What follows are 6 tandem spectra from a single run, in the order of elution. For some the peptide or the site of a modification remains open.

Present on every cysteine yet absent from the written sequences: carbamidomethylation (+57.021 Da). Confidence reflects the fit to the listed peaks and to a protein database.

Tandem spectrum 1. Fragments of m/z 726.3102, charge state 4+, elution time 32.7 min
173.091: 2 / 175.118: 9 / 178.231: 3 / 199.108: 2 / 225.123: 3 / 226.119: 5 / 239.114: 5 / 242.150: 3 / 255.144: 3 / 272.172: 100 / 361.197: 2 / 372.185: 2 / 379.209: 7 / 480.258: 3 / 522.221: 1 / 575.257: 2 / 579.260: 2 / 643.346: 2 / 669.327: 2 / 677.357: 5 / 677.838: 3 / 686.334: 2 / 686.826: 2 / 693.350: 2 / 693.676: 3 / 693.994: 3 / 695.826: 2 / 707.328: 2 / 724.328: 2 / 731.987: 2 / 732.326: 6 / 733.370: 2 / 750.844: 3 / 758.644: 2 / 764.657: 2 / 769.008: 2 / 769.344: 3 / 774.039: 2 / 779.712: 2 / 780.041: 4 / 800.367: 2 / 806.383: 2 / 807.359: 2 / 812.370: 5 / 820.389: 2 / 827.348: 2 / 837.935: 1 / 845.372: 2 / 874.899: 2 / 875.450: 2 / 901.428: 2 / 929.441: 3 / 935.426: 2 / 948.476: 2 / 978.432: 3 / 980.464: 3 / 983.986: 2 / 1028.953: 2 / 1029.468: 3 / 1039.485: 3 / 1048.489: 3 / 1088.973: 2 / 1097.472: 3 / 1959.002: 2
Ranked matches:
  LQHTGPADDGATRS(ph)PS(ph)IDS(ph)IQKDPR - 50%
  LQHTGPADDGAT(ph)RS(ph)PSIDS(ph)IQKDPR - 25%
  LQHTGPADDGAT(ph)RS(ph)PS(ph)IDSIQKDPR - 5%
  LQHTGPADDGAT(ph)RSPS(ph)IDS(ph)IQKDPR - 5%
Observed mass: 2901.212 Da
Annotation for the leading candidate:
173.091,int AT
175.118,y1
225.123,b2-NH3
226.119,int GPA
239.114,int HT
242.150,b2
255.144,y2-NH3
272.172,y2
361.197,b3-H2O
372.185,int QKD
379.209,b3
480.258,b4
643.346,y5
820.389,b8
827.348,b16-H3PO4++
935.426,b9

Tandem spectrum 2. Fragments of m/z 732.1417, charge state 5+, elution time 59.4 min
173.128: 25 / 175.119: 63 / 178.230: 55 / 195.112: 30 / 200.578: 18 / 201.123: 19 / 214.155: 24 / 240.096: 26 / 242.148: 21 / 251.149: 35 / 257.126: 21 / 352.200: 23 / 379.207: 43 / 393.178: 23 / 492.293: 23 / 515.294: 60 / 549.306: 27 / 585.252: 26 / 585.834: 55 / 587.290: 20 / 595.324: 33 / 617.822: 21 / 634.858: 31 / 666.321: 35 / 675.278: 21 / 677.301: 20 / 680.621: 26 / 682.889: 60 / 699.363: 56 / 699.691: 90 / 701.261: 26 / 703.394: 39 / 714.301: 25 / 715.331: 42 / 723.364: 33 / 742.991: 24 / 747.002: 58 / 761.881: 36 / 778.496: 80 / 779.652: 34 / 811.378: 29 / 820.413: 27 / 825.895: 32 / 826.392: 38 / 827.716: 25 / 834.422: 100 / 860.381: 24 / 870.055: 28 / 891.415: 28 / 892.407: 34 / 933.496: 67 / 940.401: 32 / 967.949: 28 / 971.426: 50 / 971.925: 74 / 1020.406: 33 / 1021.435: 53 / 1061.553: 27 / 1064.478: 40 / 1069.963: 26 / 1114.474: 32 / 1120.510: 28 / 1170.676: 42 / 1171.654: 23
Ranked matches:
  IHQIGPGMVQQIQSVCMECQGHGERIS(ph)PKDR picked at isotope +1 - 95%
Calculated monoisotopic mass: 3654.6677 Da | Intensity explained: 40% | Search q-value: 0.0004 | Observed mass: 3655.672 Da (M+1 peak)
Annotation:
175.119,y1
251.149,b2
352.200,b7++
379.207,b3
492.293,b4
515.294,y4
549.306,b5
666.321,y11++
680.621,y16+++
703.394,b7
825.895,y14-H3PO4++
826.392,y14-H3PO4++ isotope
834.422,b8
891.415,y15-H3PO4++
933.496,b9
940.401,y15++
971.426,y16-H3PO4++
971.925,y16-H3PO4++ isotope
1020.406,y16++
1061.553,b10
1064.478,y18-H3PO4++
1069.963,y17++
1120.510,y9-NH3

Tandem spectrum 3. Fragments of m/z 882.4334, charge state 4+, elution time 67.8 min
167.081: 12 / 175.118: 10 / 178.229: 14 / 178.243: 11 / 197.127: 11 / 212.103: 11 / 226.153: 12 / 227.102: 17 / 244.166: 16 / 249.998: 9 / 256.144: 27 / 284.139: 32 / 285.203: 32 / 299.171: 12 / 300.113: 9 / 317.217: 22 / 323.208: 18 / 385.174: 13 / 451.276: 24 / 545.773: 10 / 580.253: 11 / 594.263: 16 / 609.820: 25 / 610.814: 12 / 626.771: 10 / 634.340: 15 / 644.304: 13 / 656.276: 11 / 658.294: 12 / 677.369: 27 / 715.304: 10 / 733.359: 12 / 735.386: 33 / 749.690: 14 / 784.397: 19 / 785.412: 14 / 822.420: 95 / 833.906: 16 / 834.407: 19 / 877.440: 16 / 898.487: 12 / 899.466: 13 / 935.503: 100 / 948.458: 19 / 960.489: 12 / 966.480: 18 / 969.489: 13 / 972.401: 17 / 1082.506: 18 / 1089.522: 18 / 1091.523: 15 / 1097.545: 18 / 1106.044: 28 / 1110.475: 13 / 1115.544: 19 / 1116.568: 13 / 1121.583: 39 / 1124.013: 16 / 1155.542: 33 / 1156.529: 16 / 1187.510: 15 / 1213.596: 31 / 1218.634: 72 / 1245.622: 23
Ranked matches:
  RKPS(ph)PEPEGEVGPPKIN(deam)GETQPWLSTSTEGLK - 85%
Calculated monoisotopic mass: 3525.7029 Da | Intensity explained: 55% | Observed mass: 3525.704 Da
Annotation:
226.153,int KP
227.102,int PE
256.144,int PW-CO
284.139,int PW
285.203,b2
317.217,y3
323.208,int PPK
451.276,b4-H3PO4
594.263,b10++
609.820,y11++
634.340,y6
677.369,b6-H3PO4
735.386,y7
822.420,y8
935.503,y9
960.489,b9-H3PO4
1082.506,b20-NH3++
1089.522,b10-H3PO4
1106.044,b21-H3PO4++
1121.583,y10
1187.510,b10
1218.634,y11
1245.622,b12-H3PO4

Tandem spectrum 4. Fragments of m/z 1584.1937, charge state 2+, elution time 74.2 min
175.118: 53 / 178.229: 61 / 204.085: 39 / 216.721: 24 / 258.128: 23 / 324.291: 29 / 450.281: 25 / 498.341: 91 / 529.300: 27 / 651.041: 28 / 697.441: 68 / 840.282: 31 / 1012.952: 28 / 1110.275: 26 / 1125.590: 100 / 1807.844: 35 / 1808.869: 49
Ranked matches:
  WALSTEDANASDPSAEGTAS(ph)PESDAQPLIR picked at isotope +1 - 55%
Observed mass: 3166.373 Da (M+1 peak)
Annotation:
175.118,y1
258.128,b2
498.341,y4
697.441,y6
1125.590,y10

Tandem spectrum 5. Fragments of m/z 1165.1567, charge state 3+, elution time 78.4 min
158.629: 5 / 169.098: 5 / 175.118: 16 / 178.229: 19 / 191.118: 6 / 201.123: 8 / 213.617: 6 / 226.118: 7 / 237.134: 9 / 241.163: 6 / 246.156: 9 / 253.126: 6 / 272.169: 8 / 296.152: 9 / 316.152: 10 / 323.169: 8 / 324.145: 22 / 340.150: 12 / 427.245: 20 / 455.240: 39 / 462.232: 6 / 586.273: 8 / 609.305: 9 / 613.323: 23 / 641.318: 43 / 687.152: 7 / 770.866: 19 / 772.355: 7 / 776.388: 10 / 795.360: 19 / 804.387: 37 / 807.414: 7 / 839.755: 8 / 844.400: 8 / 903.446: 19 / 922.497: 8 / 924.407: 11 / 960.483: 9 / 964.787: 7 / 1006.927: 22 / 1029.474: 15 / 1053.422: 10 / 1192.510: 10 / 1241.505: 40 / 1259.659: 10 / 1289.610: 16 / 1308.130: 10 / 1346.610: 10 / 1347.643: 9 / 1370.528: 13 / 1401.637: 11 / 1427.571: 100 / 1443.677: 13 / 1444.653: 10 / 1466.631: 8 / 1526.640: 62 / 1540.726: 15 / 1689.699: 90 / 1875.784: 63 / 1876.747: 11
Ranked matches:
  LDSMESSETSCRDLSSS(ph)PPGPYGQEMYVFR picked at isotope +1 - 30%
  LDSMES(ph)SETSCRDLSSSPPGPYGQEMYVFR picked at isotope +1 - 15%
  LDSMESSETSCRDLS(ph)SSPPGPYGQEMYVFR picked at isotope +1 - 10%
  LDSMESS(ph)ETSCRDLSSSPPGPYGQEMYVFR picked at isotope +1 - 10%
Observed mass: 3492.448 Da (M+1 peak)
Annotation for the leading candidate:
175.118,y1
201.123,a2
316.152,b3
770.866,y13++
844.400,y6
1029.474,y8
1053.422,b20-H3PO4++
1289.610,y10
1346.610,y11
1443.677,y12
1540.726,y13
1689.699,y14-H2O

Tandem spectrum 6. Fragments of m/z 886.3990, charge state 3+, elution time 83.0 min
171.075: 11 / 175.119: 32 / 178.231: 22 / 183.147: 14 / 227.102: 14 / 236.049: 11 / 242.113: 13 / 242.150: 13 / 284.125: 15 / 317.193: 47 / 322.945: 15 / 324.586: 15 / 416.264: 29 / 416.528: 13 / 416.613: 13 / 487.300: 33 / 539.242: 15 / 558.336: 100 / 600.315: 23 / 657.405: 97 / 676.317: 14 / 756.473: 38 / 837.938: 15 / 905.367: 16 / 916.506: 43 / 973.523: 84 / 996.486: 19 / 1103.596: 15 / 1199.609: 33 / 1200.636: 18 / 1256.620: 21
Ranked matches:
  GAASSTDSLDT(ph)LSN(deam)GPEGCVVAAVAAR - 35%
  GAAS(ph)STDSLDTLSNGPEGCVVAAVAAR picked at isotope +1 - 10%
  GAASS(ph)TDSLDTLSNGPEGCVVAAVAAR picked at isotope +1 - 10%
  GAASSTDSLDTLS(ph)NGPEGCVVAAVAAR picked at isotope +1 - 10%
Observed mass: 2656.175 Da
Annotation for the leading candidate:
175.119,y1
227.102,int PE
242.150,int VAA
284.125,int GPE
317.193,y3
416.264,y4
487.300,y5
558.336,y6
600.315,y12++
657.405,y7
756.473,y8
916.506,y9
973.523,y10
1199.609,y12

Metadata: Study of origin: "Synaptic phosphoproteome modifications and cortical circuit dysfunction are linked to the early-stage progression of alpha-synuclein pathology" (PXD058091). The analysed material came from Mus musculus. Conditions of this sample: strain: C57; material: sensorimotor cortex homogenate; treatment: alpha-synuclein preformed fibrils; time: 3 months post-injection; extract: phosphopeptide enrichment (PolyMAC). The protease here was trypsin. Which instrument and fragmentation? Orbitrap Fusion Lumos and HCD.